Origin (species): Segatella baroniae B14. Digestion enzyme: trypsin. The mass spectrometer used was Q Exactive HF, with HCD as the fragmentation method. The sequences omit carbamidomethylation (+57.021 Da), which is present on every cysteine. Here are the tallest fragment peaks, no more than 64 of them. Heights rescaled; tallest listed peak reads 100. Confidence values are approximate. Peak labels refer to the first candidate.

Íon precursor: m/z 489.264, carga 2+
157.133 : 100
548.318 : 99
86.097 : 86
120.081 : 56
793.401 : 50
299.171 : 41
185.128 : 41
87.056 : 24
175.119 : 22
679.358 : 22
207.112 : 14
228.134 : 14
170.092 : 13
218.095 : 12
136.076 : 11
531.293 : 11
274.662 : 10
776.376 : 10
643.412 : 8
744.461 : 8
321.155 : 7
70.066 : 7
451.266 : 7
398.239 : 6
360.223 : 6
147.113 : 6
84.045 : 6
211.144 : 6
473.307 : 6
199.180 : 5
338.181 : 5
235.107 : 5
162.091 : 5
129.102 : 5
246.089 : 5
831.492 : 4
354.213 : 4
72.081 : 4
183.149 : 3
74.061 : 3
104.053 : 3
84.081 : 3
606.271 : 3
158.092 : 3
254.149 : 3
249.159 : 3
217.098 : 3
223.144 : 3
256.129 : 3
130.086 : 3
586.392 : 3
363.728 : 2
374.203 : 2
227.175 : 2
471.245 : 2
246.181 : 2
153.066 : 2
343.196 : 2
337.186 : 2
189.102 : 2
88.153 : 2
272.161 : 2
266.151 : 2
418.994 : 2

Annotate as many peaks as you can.
- 175.12: y1 +R
- 338.18: y2 +Y
- 451.27: y3 +L
- 548.32: y4 +P
- 274.66: y4++
- 679.36: y5 +M
- 793.40: y6 +N
- 185.13: b2 +AL
- 299.17: b3 +N
- 158.09: y1-NH3
- 321.16: y2-NH3
- 531.29: y4-NH3
- 266.15: y4-NH3++
- 776.38: y6-NH3
- 157.13: a2
- 183.15: int(PL-CO)
- 211.14: int(PL)
- 218.10: int(NM-CO)
- 228.13: int(LN)
- 246.09: int(NM)
- 70.07: Imm-P
- 86.10: Imm-L/I
- 87.06: Imm-N
- 104.05: Imm-M
- 136.08: Imm-Y

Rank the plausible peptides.
ALNMPLYR
P(correct): 99%
Apparently also in the isolation window: FSTGLINVK/2 at m/z 489.78, with y1 147.11, b2 235.11, y2 246.18, y3 360.22, y4 473.31, y5 586.39, y6 643.41, y7 744.46, y8 831.49